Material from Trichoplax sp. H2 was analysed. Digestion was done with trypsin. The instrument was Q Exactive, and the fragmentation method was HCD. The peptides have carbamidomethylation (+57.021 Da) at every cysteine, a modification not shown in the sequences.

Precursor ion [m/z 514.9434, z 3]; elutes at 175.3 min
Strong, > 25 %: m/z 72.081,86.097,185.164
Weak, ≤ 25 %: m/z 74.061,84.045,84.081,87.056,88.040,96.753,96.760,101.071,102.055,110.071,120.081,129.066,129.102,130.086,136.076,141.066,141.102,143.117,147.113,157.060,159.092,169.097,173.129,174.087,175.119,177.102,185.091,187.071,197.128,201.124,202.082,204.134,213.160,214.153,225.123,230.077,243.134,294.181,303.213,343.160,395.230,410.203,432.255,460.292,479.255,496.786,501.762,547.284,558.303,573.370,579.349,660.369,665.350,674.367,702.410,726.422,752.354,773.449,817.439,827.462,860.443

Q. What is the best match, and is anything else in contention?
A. QLGEINDLLDEKR
Confidence in the match: secure
Other contenders: none

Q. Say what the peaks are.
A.
86.10,immonium L/I
175.12,y1+
660.37,y5+
84.08,immonium K-NH3
547.28,y4+
88.04,immonium D
84.05,immonium E-H2O
87.06,immonium N
102.06,immonium E
303.21,y2+
432.26,y3+
752.35,b7-H2O+
214.15,a2+
225.12,b2-NH3+
501.76,y8++
410.20,b4-H2O+
101.07,a1+
343.16,int(IND)
558.30,y9++
773.45,y6+

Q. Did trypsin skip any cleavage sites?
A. 1, namely after K12.

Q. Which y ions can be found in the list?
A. y1, y2, y3, y4, y5, y6, y8 and y9.

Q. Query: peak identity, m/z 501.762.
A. m/z 501.762 is due to y8++, that is, the last 8 residues (NDLLDEKR), charge 2+.

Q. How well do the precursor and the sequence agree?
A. The computed m/z is 514.9423; the error is therefore +2.2 ppm.